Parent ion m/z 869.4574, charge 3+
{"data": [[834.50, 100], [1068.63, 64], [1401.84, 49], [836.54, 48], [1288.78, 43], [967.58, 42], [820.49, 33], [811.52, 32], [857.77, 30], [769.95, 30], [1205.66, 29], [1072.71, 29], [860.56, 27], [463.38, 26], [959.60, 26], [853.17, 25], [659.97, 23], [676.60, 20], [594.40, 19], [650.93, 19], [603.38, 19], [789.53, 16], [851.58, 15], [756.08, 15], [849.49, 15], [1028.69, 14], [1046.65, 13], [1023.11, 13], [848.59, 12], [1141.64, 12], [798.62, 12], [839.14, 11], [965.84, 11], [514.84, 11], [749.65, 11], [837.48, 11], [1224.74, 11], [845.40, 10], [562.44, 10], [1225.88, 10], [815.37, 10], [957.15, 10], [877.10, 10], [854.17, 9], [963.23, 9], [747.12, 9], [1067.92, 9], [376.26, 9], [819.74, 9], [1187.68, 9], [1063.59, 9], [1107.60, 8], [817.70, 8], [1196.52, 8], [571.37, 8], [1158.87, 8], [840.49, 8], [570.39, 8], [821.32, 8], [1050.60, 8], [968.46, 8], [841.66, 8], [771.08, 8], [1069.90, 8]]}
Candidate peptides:
1. [TMT6plex]-LETSEAVSLELHTMC[Carbamidomethyl]NVSK[TMT6plex] [near certain, 99%]
PTMs: a TMT 6/10/11-plex tag on the N-terminus, carbamidomethylation on C15 and a TMT 6/10/11-plex tag on K19
Formula: C105[13C]8H190N26[15N]2O37S2
Calculated mass: 2605.3497 Da
Intensity explained: 60%
Bond coverage: 13 of 18
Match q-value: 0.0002
Species: Homo sapiens
Neutral mass: 2605.350 Da
Order not shown by the fragments: L1-E5, L9-E10
Identified fragments:
376.26,y1
463.38,y2
562.44,y3
571.37,b9-H2O²⁺
603.38,y8²⁺
650.93,y9-H2O²⁺
659.97,y9²⁺
676.60,y4
769.95,b12²⁺
789.53,b5
811.52,b13-H2O²⁺
820.49,b13²⁺
836.54,y5
837.48,y5 M+1
860.56,b6
877.10,b14-H2O²⁺
957.15,b15-H2O²⁺
959.60,b7
967.58,y6
968.46,y6 M+1
1023.11,b16²⁺
1028.69,b8-H2O
1046.65,b8
1050.60,y7-H2O
1063.59,b17-H2O²⁺
1068.63,y7
1072.71,b17²⁺
1187.68,y8-H2O
1205.66,y8
1288.78,b10
1401.84,b11

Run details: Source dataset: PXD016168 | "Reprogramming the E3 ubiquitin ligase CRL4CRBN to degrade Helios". The sample is from Homo sapiens. Recorded for this sample: run type: fraction series; strain: Jurkat; material: cells; health: T-cell acute lymphoblastic leukemia cell line; time: 4 hours; tmt channels: vehicle (DMSO) x3, ALV1 1 µM, ALV2 1 µM; fraction: 20. The enzyme used for digestion was trypsin. These are CID spectra acquired on Orbitrap Fusion Lumos. The fragment scans are low resolution (about ±0.5 m/z).